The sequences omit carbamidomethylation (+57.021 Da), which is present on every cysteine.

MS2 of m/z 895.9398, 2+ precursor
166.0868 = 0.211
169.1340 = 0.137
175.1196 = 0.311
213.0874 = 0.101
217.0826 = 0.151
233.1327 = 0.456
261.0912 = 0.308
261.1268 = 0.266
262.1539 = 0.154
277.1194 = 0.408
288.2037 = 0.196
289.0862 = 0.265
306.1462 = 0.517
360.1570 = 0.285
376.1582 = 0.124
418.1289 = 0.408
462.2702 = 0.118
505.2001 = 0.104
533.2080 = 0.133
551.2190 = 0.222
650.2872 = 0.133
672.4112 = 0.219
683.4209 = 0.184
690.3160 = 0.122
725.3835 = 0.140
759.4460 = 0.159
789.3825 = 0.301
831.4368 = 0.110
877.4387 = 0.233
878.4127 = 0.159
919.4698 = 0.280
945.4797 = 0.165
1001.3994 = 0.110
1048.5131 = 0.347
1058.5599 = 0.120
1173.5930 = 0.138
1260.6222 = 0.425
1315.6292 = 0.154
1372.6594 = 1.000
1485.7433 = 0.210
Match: TGFIGN[Ammonia-loss]GIECSPLSISR
Estimated probability: 70%
Peak labels:
* 175.1196 = y1
* 262.1539 = y2
* 462.2702 = y4
* 672.4112 = y6
* 759.4460 = y7
* 919.4698 = y8
* 1048.5131 = y9
* 1315.6292 = y12
* 1372.6594 = y13
* 1485.7433 = y14
* 306.1462 = b3

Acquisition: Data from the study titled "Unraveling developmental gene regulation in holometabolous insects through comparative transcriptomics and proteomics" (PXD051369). Sample from Bombyx mori. Recorded for this sample: material: whole animal; time: pupa, day 3 post-pupation; stage: pupa. Protease: trypsin. Peptides were fragmented with HCD and the spectra were recorded on Orbitrap Exploris 480.